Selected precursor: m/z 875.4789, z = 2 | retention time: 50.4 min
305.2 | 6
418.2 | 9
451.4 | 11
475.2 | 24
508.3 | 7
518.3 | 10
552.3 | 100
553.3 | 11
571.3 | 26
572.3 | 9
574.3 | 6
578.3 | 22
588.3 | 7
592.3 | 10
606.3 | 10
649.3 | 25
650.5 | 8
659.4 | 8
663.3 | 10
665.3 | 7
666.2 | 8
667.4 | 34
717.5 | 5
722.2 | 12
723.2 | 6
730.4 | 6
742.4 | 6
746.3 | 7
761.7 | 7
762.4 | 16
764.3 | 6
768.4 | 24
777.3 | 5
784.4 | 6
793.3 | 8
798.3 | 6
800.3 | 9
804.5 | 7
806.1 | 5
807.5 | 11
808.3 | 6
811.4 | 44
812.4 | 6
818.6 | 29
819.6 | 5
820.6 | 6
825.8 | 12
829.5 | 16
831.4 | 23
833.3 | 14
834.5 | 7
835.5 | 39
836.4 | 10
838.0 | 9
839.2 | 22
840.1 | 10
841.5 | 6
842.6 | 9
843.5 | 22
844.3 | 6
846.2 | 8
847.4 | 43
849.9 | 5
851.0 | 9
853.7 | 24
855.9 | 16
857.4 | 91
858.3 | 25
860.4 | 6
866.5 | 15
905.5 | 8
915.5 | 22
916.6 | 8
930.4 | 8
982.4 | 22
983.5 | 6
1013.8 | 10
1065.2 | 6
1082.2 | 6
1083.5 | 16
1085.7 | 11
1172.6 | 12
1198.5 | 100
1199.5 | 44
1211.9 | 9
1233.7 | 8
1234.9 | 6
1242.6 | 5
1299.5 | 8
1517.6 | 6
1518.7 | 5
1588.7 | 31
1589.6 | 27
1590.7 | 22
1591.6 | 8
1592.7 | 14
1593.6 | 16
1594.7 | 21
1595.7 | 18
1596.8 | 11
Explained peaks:
451.4  y(1)
552.3  y(2)
667.4  y(3)
768.4  y(4)
915.5  y(5)
1085.7  y(7)
1172.6  y(8)
578.3  b(3)
665.3  b(4)
722.2  b(5)
835.5  b(6)
982.4  b(7)
1083.5  b(8)
1198.5  b(9)
1299.5  b(10)
649.3  y(3)-H2O
807.5  a(6)
866.5  precursor-H2O²⁺
553.3  y(2) 13C
650.5  y(3)-H2O 13C
723.2  b(5) 13C
836.4  b(6) 13C
916.6  y(5) 13C
983.5  b(7) 13C
1199.5  b(9) 13C
Peptide candidates:
1. [TMTpro]-GSESGIFTN[Deamidated]TK[TMTpro] (almost certain)
Explained intensity: 37%
Protein's organism: Homo sapiens
Neutral mass: 1748.943 Da

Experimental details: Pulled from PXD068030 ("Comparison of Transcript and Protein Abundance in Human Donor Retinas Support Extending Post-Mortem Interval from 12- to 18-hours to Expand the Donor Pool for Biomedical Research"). Species of origin: Homo sapiens. Experimental condition: material: retina (macular punch inferior to fovea); mixed in multiplex: post-mortem interval 12 h and 18 h, 7 donors; fraction: high pH fraction 23% acetonitrile. Cleaved with trypsin. Mass spectrometer Orbitrap Eclipse, fragmentation CID. Fragment masses are of low resolution, good to about 0.5 m/z.